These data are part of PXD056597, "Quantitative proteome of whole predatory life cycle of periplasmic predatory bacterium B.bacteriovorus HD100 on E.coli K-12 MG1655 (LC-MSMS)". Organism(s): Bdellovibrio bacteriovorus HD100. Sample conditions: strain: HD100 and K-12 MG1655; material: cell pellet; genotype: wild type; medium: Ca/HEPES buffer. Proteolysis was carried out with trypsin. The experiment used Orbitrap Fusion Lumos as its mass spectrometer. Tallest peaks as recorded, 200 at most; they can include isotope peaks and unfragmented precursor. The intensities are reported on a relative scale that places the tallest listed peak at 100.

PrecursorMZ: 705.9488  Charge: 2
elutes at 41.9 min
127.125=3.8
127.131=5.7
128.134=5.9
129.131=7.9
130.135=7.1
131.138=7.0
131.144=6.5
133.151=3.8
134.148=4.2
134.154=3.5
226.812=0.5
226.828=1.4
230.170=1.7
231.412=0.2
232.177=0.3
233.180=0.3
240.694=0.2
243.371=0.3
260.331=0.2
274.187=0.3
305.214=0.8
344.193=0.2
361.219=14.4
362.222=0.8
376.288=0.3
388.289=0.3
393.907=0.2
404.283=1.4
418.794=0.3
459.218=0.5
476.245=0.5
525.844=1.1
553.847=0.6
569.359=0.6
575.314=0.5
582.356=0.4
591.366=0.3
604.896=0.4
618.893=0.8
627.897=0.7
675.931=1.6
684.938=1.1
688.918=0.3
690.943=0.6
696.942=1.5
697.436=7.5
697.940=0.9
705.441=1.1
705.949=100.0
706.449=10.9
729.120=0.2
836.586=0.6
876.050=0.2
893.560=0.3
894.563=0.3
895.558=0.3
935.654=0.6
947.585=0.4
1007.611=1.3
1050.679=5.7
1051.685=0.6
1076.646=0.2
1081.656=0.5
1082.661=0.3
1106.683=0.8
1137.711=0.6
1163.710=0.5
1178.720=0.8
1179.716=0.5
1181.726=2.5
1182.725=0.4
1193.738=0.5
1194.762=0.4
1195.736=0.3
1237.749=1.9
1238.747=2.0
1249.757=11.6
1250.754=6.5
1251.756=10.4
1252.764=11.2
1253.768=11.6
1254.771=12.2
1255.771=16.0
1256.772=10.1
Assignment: [TMTpro]-VK[TMTpro]VDSVR, probability 99%
Modified residues: a TMTpro tag on the N-terminus and a TMTpro tag on K2
Chemical formula: C50[13C]14H113N13[15N]4O17
Calculated monoisotopic mass: 1409.8851 Da
Bonds covered: 6 of 6
Protein match: Large ribosomal subunit protein uL23 (rplW, Q6MJ16)
Taxon: Bdellovibrio bacteriovorus
Observed mass: 1409.883 Da
What each peak is:
705.949 parent++
361.219 y3
706.449 parent++ isotope
129.131 reporter
697.436 parent-NH3++
130.135 reporter
131.138 reporter
131.144 reporter
128.134 reporter
1050.679 b4
127.131 reporter
134.148 reporter
133.151 reporter
127.125 reporter
134.154 reporter
696.942 parent-H2O++
404.283 b1
1007.611 y6
525.844 b4++
697.940 parent-NH3++ isotope
618.893 b6++
305.214 cleaved tag
362.222 y3 isotope
935.654 b3
569.359 b5++
1051.685 b4 isotope
1137.711 b5
836.586 b2
459.218 y4-NH3
575.314 y5
476.245 y4
274.187 y2
376.288 a1
344.193 y3-NH3